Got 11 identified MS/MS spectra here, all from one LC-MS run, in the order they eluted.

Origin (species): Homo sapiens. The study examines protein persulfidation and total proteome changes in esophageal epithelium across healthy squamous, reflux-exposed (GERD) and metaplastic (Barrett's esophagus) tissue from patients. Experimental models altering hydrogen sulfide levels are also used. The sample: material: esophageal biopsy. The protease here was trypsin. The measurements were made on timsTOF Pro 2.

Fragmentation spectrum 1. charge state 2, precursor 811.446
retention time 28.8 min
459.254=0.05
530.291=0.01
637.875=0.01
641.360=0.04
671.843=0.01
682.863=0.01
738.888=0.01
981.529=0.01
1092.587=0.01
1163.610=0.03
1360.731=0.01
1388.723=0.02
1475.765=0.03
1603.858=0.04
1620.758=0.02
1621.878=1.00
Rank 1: FLSHRPGPTVAPQSK
Posterior probability: 90%
Mods: none; Calculated mass: 1620.8736 Da; Share of listed intensity explained: 89%; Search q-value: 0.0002; Species: Homo sapiens
Identified fragments: y(4) (459.254); y(5) (530.291); y(10) (981.529); b(10) (1092.587); b(11) (1163.610); b(13) (1388.723); b(14) (1475.765); a(13) (1360.731); prec (1621.878)

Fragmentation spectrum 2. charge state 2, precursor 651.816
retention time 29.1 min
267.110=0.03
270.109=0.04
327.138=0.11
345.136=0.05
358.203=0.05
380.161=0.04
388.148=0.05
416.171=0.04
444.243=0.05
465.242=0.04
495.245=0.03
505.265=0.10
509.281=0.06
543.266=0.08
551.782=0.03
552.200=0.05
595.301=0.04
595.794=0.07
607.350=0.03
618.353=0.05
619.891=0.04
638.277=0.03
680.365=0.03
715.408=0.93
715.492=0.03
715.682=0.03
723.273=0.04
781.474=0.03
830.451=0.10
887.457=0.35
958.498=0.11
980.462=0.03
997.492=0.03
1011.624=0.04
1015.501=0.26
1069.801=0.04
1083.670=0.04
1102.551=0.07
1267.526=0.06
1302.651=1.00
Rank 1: (+42.01)-ASSGAGDPLDSKR
Posterior probability: 99%
Mods: acetylation on the N-terminus; Calculated mass: 1301.6212 Da; Share of listed intensity explained: 55%; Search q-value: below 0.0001; Species: Homo sapiens
Identified fragments: y(4) (505.265); y(5) (618.353); y(6) (715.408); y(6)++ (358.203); y(7) (830.451); y(8) (887.457); y(9) (958.498); y(10) (1015.501); y(11) (1102.551); y(11)++ (551.782); y(12)++ (595.301); b(4) (345.136); b(5) (416.171); y(10)-H2O (997.492); y(11)-NH3++ (543.266); b(3)-H2O (270.109); internal-LDSK (444.243)

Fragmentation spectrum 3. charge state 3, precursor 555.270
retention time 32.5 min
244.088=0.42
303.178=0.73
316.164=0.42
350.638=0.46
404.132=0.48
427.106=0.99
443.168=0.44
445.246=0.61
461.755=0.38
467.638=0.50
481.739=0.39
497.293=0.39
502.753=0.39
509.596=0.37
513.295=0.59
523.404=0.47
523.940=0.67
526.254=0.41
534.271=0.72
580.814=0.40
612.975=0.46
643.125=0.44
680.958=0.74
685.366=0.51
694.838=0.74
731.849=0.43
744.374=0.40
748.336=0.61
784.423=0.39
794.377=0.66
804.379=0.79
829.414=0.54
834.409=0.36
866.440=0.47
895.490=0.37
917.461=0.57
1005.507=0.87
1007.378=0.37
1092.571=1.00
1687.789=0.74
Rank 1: M(+15.99)QAAEISLEEKDQR
Posterior probability: 90%
Mods: oxidation on M1; Calculated mass: 1662.7883 Da; Share of listed intensity explained: 11%; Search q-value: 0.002; Species: Homo sapiens
Identified fragments: y(2) (303.178); y(6) (804.379); y(7) (917.461); y(8)++ (502.753)

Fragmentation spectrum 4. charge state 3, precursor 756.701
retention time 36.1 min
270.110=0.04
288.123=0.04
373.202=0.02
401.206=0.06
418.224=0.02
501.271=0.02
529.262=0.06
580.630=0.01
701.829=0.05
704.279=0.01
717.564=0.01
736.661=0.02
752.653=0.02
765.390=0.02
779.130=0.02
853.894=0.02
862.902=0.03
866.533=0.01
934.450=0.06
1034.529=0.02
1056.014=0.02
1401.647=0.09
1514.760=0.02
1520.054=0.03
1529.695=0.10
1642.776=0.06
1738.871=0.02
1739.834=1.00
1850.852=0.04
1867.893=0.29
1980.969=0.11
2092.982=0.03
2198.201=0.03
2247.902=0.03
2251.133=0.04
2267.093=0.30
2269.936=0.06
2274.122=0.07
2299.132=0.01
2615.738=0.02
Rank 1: ASEIQPLQGTNENRENSPAGR
Posterior probability: 90%
Mods: none; Calculated mass: 2267.0890 Da; Share of listed intensity explained: 67%; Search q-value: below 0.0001; Species: Homo sapiens
Identified fragments: y(13) (1401.647); y(14) (1529.695); y(15) (1642.776); y(16) (1739.834); y(17) (1867.893); y(17)++ (934.450); y(18) (1980.969); b(3) (288.123); b(4) (401.206); b(5) (529.262); y(19)-NH3 (2092.982); b(3)-H2O (270.110); b(17)-H2O (1850.852)

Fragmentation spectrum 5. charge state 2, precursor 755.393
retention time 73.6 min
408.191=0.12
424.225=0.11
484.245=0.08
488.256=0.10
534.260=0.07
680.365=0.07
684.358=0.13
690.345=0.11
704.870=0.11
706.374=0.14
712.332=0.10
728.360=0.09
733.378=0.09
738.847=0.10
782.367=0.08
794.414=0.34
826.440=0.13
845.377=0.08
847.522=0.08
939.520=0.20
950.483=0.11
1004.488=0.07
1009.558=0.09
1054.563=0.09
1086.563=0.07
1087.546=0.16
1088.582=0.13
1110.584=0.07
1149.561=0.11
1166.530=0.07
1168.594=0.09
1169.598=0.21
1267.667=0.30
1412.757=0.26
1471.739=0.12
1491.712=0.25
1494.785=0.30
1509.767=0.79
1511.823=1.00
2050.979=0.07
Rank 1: LEVGGDIQLTHVQT
Posterior probability: 90%
Mods: none; Calculated mass: 1508.7835 Da; Share of listed intensity explained: 23%; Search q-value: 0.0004
Identified fragments: y(4) (484.245); y(7) (826.440); y(8) (939.520); y(9) (1054.563); y(11) (1168.594); y(12) (1267.667); b(7) (684.358); y(6)-H2O (680.365); y(13)-NH3++ (690.345); b(8)-H2O (794.414)

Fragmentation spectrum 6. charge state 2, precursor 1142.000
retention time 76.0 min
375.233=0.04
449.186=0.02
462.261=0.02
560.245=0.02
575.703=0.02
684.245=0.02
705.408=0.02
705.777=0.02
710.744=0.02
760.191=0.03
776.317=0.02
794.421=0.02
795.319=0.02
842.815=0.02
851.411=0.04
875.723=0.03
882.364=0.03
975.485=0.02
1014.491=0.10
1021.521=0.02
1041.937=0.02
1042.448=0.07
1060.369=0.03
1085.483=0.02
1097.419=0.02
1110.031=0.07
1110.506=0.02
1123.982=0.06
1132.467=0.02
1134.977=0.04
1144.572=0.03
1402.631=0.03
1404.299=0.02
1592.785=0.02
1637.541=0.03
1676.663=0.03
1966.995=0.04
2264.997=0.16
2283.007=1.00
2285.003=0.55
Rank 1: VTM(+15.99)TEDTSTDTAYM(+15.99)ELSSLR
Posterior probability: 90%
Mods: oxidation on M3 and oxidation on M14; Calculated mass: 2281.9930 Da; Share of listed intensity explained: 12%; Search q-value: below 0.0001; Species: Homo sapiens
Identified fragments: y(3) (375.233); y(4) (462.261); y(7) (851.411); y(8) (1014.491); y(12) (1402.631); y(18)++ (1041.937); b(10) (1097.419); y(9)-CH4SO (1021.521); b(5)-H2O (560.245); b(7)-H2O (776.317)

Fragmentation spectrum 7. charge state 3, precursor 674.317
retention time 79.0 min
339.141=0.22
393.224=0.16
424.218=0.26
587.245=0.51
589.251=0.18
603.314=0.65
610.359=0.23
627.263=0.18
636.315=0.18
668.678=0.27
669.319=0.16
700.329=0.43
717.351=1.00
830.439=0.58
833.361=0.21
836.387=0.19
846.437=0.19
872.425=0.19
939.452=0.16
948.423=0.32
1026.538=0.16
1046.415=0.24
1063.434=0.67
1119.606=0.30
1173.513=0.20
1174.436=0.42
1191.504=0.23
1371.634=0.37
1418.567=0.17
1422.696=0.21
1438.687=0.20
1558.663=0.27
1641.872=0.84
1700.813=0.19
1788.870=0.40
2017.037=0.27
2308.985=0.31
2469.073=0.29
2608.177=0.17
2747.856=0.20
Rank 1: M(+15.99)KVVENLQDDFDFNYK
Posterior probability: 90%
Mods: oxidation on M1; Calculated mass: 2019.9248 Da; Share of listed intensity explained: 40%; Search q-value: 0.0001; Species: Homo sapiens
Identified fragments: y(3) (424.218); y(7) (948.423); y(8) (1063.434); y(9) (1191.504); b(5) (603.314); b(6) (717.351); b(7) (830.439); y(8)-NH3 (1046.415); y(9)-H2O++ (587.245); b(6)-NH3 (700.329)

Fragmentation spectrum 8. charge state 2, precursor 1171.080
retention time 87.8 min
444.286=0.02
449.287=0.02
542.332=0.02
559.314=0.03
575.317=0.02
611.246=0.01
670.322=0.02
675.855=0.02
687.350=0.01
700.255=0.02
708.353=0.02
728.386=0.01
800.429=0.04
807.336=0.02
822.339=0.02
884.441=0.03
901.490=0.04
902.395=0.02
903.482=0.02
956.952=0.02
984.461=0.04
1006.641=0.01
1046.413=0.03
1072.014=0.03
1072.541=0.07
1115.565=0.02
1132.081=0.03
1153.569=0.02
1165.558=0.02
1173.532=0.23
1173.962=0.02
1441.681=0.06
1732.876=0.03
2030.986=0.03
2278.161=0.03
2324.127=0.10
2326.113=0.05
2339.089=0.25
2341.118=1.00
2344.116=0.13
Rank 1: VVLNM(+15.99)NLTPTQGSYTFDPVTK
Posterior probability: 90%
Mods: oxidation on M5; Calculated mass: 2340.1671 Da; Share of listed intensity explained: 8%; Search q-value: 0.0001; Species: Homo sapiens
Identified fragments: y(4) (444.286); y(5) (559.314); y(19)++ (1072.014); b(6) (687.350); b(7) (800.429); b(8) (901.490); b(6)-NH3 (670.322); b(8)-NH3 (884.441)

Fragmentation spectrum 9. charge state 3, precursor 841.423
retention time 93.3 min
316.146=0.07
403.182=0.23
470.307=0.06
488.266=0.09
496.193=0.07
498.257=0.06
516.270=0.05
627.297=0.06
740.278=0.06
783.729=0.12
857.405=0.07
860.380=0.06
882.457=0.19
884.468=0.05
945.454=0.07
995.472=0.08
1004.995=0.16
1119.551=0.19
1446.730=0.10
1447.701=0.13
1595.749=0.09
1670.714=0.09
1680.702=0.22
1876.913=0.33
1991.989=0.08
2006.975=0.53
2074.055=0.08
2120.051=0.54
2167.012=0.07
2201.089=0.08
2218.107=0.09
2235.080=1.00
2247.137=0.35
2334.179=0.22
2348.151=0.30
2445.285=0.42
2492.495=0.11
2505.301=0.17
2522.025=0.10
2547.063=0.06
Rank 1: SSIDIENGFISESQYTYALKEK
Posterior probability: 90%
Mods: none; Calculated mass: 2521.2224 Da; Share of listed intensity explained: 45%; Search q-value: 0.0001; Species: Homo sapiens
Identified fragments: y(12) (1446.730); y(15)++ (882.457); y(17) (2006.975); y(18) (2120.051); y(19) (2235.080); y(20) (2348.151); b(4) (403.182); b(5) (516.270); y(17)-NH3++ (995.472); b(5)-H2O (498.257); b(6)-H2O (627.297)

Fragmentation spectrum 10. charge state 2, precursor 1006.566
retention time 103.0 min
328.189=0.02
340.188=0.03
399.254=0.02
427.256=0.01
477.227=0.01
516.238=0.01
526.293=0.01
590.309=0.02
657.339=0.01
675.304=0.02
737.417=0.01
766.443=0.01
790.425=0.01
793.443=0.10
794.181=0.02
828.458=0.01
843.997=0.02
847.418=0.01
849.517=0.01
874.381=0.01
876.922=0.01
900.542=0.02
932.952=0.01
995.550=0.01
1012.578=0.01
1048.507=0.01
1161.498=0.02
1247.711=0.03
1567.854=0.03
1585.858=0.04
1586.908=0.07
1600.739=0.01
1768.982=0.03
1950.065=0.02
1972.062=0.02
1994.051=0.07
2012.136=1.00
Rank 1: IDVVPIEPHALFLGIHGGK
Posterior probability: 90%
Mods: none; Calculated mass: 2011.1255 Da; Share of listed intensity explained: 69%; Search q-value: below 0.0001; Species: Homo sapiens
Identified fragments: y(8) (828.458); y(10) (1012.578); y(15) (1585.858); y(15)++ (793.443); b(3) (328.189); b(4) (427.256); b(7) (766.443); y(10)-NH3 (995.550); y(15)-H2O (1567.854); prec (2012.136)

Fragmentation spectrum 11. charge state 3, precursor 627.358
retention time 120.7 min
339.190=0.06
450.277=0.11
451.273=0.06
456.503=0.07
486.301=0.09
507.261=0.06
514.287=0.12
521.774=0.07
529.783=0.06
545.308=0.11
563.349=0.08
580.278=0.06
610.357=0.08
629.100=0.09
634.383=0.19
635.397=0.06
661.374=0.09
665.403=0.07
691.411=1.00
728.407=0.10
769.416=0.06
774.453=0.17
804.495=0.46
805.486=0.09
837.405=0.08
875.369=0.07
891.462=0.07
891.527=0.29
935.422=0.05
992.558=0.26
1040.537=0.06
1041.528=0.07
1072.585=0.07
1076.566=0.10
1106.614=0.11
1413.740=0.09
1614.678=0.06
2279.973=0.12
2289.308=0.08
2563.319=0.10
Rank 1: SKANIIFNTSLGAIFGVK
Posterior probability: 90%
Mods: none; Calculated mass: 1879.0567 Da; Share of listed intensity explained: 59%; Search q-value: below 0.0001; Species: Homo sapiens
Identified fragments: y(4) (450.277); y(5) (563.349); y(6) (634.383); y(7) (691.411); y(8) (804.495); y(9) (891.527); y(10) (992.558); y(11) (1106.614); b(7) (774.453); b(10) (1076.566); y(11)-NH3++ (545.308); b(6)-NH3 (610.357); b(10)-H2O++ (529.783)